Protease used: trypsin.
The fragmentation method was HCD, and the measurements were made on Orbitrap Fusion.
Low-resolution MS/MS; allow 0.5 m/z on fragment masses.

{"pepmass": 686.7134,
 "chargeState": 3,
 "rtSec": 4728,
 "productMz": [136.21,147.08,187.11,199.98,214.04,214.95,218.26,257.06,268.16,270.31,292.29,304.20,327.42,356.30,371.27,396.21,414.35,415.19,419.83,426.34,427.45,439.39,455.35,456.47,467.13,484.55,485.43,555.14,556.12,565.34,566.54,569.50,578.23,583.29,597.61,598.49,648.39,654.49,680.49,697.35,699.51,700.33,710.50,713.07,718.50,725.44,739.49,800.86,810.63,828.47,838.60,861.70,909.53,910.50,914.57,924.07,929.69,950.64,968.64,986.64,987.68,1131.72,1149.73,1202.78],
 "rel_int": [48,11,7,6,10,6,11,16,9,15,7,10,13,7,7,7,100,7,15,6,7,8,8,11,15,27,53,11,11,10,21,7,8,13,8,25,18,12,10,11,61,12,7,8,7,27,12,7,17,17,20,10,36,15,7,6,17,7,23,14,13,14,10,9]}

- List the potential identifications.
    VGGAQAVAALAYGTETIAPVAK: high, 99%

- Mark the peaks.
  y1 (147.08), y2 (218.26), y4 (414.35), y5 (485.43), y6 (598.49), y7 (699.51), y8 (828.47), y9 (929.69), y10 (986.64), y11 (1149.73), b7 (583.29), b7^2+ (292.29), b8 (654.49), b9 (725.44), b10 (838.60), b10^2+ (419.83), b11 (909.53), b11^2+ (455.35), b15^2+ (680.49), y10-H2O (968.64), y11-H2O (1131.72), y11-H2O^2+ (566.54), b7-H2O or b13^2+ (565.34), y8-H2O or a10 (810.63), imm(Y) (136.21), y4 13C (415.19), y7 13C (700.33), b11 13C (910.50)